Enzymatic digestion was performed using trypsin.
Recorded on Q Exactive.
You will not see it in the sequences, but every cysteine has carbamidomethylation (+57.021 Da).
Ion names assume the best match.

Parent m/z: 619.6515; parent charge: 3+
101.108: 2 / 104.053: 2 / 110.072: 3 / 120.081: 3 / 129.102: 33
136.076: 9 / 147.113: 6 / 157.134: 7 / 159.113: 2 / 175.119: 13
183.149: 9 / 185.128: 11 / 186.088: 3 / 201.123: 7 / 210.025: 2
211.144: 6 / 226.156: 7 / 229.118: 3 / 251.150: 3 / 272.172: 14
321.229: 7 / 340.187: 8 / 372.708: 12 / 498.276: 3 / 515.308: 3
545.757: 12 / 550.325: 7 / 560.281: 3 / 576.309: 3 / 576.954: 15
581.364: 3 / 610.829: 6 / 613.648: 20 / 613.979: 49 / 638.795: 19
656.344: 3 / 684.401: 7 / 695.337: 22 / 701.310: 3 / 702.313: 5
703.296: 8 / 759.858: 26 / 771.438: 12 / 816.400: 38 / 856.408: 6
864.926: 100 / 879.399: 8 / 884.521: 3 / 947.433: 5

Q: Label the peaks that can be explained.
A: y1 (175.119) | y4 (515.308) | y7 2+ (372.708) | y10 2+ (545.757) | y11 2+ (638.795) | y12 2+ (695.337) | y13 2+ (759.858) | y14 2+ (816.400) | y15 2+ (864.926) | y15 3+ (576.954) | b2 (226.156) | b5 (581.364) | y4-NH3 (498.276) | y6-NH3 (656.344) | y15-NH3 2+ (856.408) | b3-H2O (321.229) | a1 (101.108) | precursor-H2O 3+ (613.648) | precursor-NH3 3+ (613.979) | internal-PL-CO (183.149) | internal-PL (211.144) | internal-PLE (340.187)

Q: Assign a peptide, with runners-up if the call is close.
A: KPLELWGCEASAPSRR
Reliability: 0.99